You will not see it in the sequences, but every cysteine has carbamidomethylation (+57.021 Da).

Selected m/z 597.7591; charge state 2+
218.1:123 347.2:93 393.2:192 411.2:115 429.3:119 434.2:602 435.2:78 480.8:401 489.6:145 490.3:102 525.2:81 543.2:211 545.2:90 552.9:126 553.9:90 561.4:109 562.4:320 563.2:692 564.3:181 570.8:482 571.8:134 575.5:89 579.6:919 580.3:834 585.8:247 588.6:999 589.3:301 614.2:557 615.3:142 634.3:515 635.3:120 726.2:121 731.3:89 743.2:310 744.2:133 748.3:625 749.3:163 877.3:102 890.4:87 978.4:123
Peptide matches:
1. ESTENAESEAK | secure
Molecular formula: C46H75N13O24; Share of listed intensity explained: 54%; Bond coverage: 8 of 10; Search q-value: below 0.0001; Neutral mass: 1193.504 Da; Order not fixed by the main ion series: E1-S2, A10-K11
Matched peaks:
mz,ion
218.1,y2 +AK
347.2,y3 +E
434.2,y4 +S
563.2,y5 +E
634.3,y6 +A
748.3,y7 +N
877.3,y8 +E
978.4,y9 +T
545.2,y5-18
731.3,y7-17
429.3,b4-18
543.2,b5-18
614.2,b6-18
743.2,b7-18
588.6,parent-18(2+)
435.2,y4 13C
564.3,y5 13C
615.3,b6-18 13C
635.3,y6 13C
749.3,y7 13C

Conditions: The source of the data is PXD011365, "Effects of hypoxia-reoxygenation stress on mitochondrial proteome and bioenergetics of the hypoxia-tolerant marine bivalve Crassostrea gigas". The specimen is from Magallana gigas. Sample conditions: material: gill mitochondria; extract: phosphoprotein-enriched mitochondrial proteins. Proteolysis was carried out with trypsin. Low-resolution MS/MS; allow 0.5 m/z on fragment masses.